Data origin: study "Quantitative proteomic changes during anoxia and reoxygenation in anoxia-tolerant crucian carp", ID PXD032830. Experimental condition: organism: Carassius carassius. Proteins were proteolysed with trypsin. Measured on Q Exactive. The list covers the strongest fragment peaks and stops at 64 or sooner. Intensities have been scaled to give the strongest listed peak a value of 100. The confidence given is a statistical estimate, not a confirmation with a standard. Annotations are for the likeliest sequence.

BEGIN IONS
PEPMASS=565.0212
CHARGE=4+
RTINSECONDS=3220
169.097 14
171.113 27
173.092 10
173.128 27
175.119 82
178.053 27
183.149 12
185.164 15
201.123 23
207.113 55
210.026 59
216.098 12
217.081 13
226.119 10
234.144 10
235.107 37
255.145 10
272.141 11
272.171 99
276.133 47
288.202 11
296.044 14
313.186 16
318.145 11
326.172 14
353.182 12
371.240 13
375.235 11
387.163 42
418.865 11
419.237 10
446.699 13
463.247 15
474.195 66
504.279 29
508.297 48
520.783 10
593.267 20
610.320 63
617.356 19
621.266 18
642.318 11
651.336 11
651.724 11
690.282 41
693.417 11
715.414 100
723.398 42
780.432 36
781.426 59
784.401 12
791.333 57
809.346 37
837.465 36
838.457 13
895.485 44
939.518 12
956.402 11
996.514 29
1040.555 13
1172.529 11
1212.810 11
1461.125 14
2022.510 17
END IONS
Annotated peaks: {"175.12": "y1", "272.17": "y2", "371.24": "y3", "508.30": "y4", "693.42": "y6", "837.47": "y8", "419.24": "y8^2+", "651.34": "y12^2+", "272.14": "b2", "387.16": "b3", "474.20": "b4", "621.27": "b5", "809.35": "b7", "956.40": "b8", "255.15": "y2-NH3", "642.32": "y12-H2O^2+", "690.28": "b6-H2O", "791.33": "b7-H2O", "593.27": "a5"}
Best hit: RDDSFSTFFSETGSGKHVPR
Confidence: very high, 99%
Alternatives: none in contention
Precursor mass error: -0.1 ppm
Share of listed intensity explained: 37%
Backbone bonds with an ion: 12 of 19
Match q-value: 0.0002
Neutral mass: 2256.056 Da